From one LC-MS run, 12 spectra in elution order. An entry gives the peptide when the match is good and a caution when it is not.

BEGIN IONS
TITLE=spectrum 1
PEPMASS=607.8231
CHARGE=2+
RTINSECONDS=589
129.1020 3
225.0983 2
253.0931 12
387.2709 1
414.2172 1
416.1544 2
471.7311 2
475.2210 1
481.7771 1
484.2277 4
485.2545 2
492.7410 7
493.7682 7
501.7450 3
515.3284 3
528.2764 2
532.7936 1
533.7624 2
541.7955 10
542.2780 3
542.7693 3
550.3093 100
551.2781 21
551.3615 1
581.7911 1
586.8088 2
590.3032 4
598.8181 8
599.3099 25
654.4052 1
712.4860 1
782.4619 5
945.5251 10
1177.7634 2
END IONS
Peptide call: none found

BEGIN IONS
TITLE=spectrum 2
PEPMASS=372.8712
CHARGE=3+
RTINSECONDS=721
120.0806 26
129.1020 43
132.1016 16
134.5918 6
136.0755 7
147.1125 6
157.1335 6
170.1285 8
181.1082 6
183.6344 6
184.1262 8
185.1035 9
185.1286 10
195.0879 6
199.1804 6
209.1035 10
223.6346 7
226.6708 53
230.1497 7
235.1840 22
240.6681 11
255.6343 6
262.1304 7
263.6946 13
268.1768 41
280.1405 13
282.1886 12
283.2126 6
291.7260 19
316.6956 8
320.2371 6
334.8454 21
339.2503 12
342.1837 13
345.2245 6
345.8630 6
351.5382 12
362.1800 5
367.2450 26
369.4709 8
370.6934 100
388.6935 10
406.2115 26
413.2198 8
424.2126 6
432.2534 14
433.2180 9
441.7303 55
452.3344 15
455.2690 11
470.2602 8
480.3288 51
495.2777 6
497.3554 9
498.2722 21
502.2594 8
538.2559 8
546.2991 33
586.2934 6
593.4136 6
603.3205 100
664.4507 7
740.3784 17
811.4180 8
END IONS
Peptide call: M(ox)PRHFATKL
ID confidence: uncertain
Fragment assignments: F immonium (120.0806) | y1+ (132.1016) | precursor-CH4SO+++ (351.5382) | b4+ (538.2559)

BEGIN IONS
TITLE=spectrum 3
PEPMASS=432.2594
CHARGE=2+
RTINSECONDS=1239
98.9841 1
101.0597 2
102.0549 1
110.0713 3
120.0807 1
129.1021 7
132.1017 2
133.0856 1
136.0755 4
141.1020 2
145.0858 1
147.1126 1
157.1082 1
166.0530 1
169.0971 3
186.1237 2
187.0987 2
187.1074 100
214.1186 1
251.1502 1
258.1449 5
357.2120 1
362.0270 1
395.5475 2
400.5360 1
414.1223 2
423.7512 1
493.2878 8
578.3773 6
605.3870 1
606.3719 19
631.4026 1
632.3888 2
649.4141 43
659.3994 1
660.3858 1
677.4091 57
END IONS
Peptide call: RPAPALAPA
ID confidence: favoured
Fragment assignments: y2-H2O+ (169.0971) | y2+ (187.1074) | y3+ (258.1449) | b5+ (493.2878) | a6+ (578.3773) | b6+ (606.3719) | a7+ (649.4141) | b7-H2O+ (659.3994) | b7-NH3+ (660.3858) | b7+ (677.4091)

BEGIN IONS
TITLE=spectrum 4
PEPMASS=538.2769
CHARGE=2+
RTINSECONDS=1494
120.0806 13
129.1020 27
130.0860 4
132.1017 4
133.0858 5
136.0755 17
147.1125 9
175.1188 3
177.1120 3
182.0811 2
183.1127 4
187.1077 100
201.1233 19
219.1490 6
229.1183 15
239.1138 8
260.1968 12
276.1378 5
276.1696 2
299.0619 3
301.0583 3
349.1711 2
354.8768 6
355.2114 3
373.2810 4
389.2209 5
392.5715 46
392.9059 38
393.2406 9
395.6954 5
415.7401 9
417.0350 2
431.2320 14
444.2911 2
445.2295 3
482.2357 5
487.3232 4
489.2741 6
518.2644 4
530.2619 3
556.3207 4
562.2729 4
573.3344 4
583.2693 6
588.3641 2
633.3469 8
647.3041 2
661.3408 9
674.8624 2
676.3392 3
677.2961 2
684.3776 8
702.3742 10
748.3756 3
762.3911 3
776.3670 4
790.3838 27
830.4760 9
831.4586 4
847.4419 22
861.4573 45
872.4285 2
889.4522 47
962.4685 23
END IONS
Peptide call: IDYQRNVPA
ID confidence: probable
Fragment assignments: Y immonium (136.0755) | y2+ (187.1077) | a2+ (201.1233) | b2+ (229.1183) | b6++ (395.6954) | b7++ (445.2295) | y5+ (556.3207) | int. YQRN (562.2729) | b5+ (676.3392) | y6+ (684.3776) | a6+ (762.3911) | b6+ (790.3838) | y7+ (847.4419) | a7+ (861.4573) | b7-NH3+ (872.4285) | b7+ (889.4522) | y8+ (962.4685)

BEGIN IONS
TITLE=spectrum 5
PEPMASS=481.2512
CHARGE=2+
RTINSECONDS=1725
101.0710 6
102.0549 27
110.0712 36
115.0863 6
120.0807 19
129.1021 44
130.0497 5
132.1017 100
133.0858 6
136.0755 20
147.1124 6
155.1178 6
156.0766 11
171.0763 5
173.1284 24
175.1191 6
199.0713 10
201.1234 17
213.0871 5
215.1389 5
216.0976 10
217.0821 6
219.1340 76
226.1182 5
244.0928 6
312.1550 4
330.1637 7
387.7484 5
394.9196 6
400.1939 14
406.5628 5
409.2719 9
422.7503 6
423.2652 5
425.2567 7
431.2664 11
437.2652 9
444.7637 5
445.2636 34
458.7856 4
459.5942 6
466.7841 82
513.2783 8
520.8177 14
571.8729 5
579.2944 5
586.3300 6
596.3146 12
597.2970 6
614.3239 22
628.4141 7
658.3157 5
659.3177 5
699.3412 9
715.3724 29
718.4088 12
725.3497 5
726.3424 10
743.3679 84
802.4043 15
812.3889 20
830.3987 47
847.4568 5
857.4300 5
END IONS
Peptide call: NERLTESL
ID confidence: secure
Fragment assignments: E immonium (102.0549) | y1+ (132.1017) | int. ES-H2O (199.0713) | y2-H2O+ (201.1234) | int. LT (215.1389) | a2+ (216.0976) | int. ES (217.0821) | y2+ (219.1340) | b2+ (244.0928) | y3-H2O+ (330.1637) | b3+ (400.1939) | b4+ (513.2783) | a5+ (586.3300) | b5-H2O+ (596.3146) | b5-NH3+ (597.2970) | b5+ (614.3239) | a6+ (715.3724) | y6+ (718.4088) | b6-NH3+ (726.3424) | b6+ (743.3679) | a7+ (802.4043) | b7-H2O+ (812.3889) | b7+ (830.3987) | y7+ (847.4568)

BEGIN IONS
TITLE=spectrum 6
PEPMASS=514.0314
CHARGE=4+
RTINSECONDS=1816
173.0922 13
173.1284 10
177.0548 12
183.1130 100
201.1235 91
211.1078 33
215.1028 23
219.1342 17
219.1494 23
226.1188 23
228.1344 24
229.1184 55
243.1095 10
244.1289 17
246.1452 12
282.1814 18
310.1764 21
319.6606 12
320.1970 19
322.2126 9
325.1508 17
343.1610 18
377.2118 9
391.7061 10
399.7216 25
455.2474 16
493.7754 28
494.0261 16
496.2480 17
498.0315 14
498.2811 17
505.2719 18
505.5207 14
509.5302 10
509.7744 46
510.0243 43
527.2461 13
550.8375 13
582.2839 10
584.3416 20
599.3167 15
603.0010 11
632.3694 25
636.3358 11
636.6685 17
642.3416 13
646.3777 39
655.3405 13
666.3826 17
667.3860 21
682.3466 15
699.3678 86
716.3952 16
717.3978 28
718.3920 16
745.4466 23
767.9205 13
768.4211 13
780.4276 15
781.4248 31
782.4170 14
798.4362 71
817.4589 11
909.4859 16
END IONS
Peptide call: KEDAM(ox)KAYINKVEELKK
ID confidence: probable
Fragment assignments: precursor-CH4SO++++ (498.0315) | precursor-CH4SO++++ M+1 (498.2811) | precursor-H2O++++ (509.5302) | precursor-NH3++++ (509.7744) | precursor-NH3++++ M+1 (510.0243) | b5-CH4SO+ (527.2461) | y9++ (550.8375) | y10++ (632.3694) | b16+++ (636.3358) | b16+++ M+1 (636.6685) | y16+++ (642.3416) | y5+ (646.3777) | b6-CH4SO+ (655.3405) | y6+ (745.4466)

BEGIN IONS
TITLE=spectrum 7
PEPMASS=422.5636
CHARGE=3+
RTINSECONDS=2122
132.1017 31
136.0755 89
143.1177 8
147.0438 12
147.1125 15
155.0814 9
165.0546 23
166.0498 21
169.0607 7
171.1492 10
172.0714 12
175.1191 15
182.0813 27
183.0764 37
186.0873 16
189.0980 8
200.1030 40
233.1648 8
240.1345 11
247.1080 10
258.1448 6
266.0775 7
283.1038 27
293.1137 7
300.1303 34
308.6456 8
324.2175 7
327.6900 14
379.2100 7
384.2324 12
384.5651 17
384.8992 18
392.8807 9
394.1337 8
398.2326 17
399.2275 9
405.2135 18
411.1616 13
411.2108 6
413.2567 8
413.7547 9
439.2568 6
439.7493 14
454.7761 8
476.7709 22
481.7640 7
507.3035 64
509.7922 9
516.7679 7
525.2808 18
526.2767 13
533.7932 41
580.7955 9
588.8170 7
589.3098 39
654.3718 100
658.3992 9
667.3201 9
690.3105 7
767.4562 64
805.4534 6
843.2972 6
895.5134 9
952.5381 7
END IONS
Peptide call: AQNGQLFGRFK
ID confidence: secure
Fragment assignments: y1+ (147.1125) | int. NG (172.0714) | b2-NH3+ (183.0764) | int. GQ (186.0873) | b2+ (200.1030) | int. QNG (300.1303) | y5++ (327.6900) | y6++ (384.2324) | y7-NH3++ (439.7493) | y8++ (476.7709) | y4+ (507.3035) | y9-NH3++ (525.2808) | y9++ (533.7932) | y10-NH3++ (589.3098) | y5+ (654.3718) | y6+ (767.4562) | y7+ (895.5134) | y8+ (952.5381)

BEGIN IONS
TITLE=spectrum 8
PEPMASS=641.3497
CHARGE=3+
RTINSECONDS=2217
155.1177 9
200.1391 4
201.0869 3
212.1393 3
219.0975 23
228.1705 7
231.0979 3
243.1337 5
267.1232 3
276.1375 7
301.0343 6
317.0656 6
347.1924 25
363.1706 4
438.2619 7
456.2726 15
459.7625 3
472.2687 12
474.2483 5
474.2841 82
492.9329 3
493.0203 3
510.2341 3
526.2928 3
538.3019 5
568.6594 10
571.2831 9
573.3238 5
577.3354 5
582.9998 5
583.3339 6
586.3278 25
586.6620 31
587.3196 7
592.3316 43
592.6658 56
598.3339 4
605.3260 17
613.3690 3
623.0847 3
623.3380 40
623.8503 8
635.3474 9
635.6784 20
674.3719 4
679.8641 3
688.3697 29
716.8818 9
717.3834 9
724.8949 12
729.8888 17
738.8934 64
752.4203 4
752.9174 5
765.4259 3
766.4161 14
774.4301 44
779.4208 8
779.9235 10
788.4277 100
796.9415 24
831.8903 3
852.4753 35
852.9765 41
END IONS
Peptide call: RTVIRYELNTETVKAE
ID confidence: probable
Fragment assignments: y2-H2O+ (201.0869) | y2+ (219.0975) | y3+ (347.1924) | b7++ (459.7625) | b9++ (573.3238) | b10++ (623.8503) | precursor-H2O+++ (635.3474) | precursor-NH3+++ (635.6784) | b11++ (688.3697) | b12-H2O++ (729.8888) | b12++ (738.8934) | b13-H2O++ (779.4208) | b13-H2O++ M+1 (779.9235) | b13++ (788.4277) | b14++ (852.4753) | b14++ M+1 (852.9765)

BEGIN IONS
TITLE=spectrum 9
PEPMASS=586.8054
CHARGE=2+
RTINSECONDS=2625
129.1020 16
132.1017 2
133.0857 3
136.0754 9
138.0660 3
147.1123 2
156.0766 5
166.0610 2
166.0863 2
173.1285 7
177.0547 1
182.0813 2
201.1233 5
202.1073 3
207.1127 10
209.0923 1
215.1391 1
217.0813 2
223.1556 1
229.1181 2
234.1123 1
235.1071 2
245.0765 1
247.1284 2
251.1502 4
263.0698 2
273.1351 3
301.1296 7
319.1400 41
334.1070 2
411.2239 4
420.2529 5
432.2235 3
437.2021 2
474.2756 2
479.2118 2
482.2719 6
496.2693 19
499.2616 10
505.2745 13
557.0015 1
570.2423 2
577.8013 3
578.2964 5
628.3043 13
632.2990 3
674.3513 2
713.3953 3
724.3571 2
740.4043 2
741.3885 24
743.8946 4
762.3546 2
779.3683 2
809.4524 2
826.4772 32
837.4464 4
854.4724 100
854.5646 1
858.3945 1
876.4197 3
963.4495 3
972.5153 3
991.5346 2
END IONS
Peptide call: RLNDELLHY
ID confidence: secure
Fragment assignments: Y immonium (136.0754) | y1+ (182.0813) | int. DE-CO (217.0813) | int. LH-CO (223.1556) | int. DE (245.0765) | int. LH (251.1502) | y2-H2O+ (301.1296) | y2+ (319.1400) | y3+ (432.2235) | b8++ (496.2693) | b4+ (499.2616) | precursor-H2O++ (577.8013) | precursor-NH3++ (578.2964) | b5+ (628.3043) | y5+ (674.3513) | a6+ (713.3953) | b6-NH3+ (724.3571) | b6+ (741.3885) | a7+ (826.4772) | b7-NH3+ (837.4464) | b7+ (854.4724) | b8+ (991.5346)

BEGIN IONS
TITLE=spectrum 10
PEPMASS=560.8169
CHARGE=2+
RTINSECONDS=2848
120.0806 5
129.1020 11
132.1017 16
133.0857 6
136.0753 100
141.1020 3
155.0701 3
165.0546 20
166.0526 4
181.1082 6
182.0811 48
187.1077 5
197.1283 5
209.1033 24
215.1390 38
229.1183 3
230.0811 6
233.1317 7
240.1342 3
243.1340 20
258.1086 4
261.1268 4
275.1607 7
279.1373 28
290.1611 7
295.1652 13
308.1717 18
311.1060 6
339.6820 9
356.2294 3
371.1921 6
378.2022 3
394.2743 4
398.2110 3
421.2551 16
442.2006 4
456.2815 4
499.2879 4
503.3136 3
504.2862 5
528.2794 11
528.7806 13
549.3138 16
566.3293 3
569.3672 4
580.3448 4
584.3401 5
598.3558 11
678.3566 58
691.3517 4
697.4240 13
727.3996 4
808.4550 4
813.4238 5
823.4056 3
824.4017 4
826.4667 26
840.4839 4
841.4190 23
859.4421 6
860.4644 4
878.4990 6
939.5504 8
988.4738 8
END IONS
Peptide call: LEQKVVELY
ID confidence: secure
Fragment assignments: Y immonium (136.0753) | y1+ (182.0811) | a2+ (215.1390) | int. VE (229.1183) | b2+ (243.1340) | int. EQ (258.1086) | y2+ (295.1652) | int. QKV (356.2294) | b3+ (371.1921) | int. KVVE (456.2815) | b4+ (499.2879) | b5-H2O+ (580.3448) | b5+ (598.3558) | b6+ (697.4240) | b7-H2O+ (808.4550) | b7+ (826.4667) | y7+ (878.4990) | b8+ (939.5504)
Probably co-isolated: HAVIQEYM(ox)L (2+), giving y1+ (132.1017) | b2+ (209.1033) | y2+ (279.1373) | b3+ (308.1717) | b4+ (421.2551) | y3+ (442.2006) | b5+ (549.3138) | b6+ (678.3566) | b7+ (841.4190)

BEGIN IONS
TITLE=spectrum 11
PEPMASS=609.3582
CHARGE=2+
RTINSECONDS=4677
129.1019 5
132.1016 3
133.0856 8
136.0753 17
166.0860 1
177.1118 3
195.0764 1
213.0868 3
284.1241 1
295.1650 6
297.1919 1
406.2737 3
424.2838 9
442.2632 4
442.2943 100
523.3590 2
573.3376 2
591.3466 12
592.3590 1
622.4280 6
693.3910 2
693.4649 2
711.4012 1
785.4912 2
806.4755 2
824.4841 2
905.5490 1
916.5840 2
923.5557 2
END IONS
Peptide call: ETAPAKLIVYL
ID confidence: secure
Fragment assignments: y1+ (132.1016) | Y immonium (136.0753) | b2-H2O+ (213.0868) | b3-H2O+ (284.1241) | y2+ (295.1650) | int. PAK (297.1919) | int. PAKLI (523.3590) | int. PAKLIV (622.4280) | b7-H2O+ (693.3910) | b7+ (711.4012) | b8-H2O+ (806.4755) | b8+ (824.4841) | b9-H2O+ (905.5490) | y8+ (916.5840) | b9+ (923.5557)

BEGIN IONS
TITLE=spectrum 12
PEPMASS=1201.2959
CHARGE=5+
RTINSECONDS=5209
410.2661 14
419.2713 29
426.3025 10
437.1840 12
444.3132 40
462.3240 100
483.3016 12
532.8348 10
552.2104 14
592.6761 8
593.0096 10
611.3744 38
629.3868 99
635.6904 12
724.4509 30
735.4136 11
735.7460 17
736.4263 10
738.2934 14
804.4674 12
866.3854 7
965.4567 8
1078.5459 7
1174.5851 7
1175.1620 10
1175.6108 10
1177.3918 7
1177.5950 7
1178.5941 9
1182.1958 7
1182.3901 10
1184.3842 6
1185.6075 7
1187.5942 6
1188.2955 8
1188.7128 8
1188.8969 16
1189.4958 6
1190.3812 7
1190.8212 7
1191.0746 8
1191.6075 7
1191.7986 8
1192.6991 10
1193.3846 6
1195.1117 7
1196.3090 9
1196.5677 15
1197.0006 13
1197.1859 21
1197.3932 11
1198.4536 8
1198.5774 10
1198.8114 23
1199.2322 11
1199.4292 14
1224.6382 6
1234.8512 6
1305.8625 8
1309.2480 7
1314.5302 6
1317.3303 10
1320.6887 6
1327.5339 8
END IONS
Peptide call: not identified

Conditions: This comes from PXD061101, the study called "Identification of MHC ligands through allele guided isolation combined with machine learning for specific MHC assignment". The material is from Homo sapiens. Enzyme field: none; sample not digested. Precursors were fragmented using HCD; instrument: Q Exactive.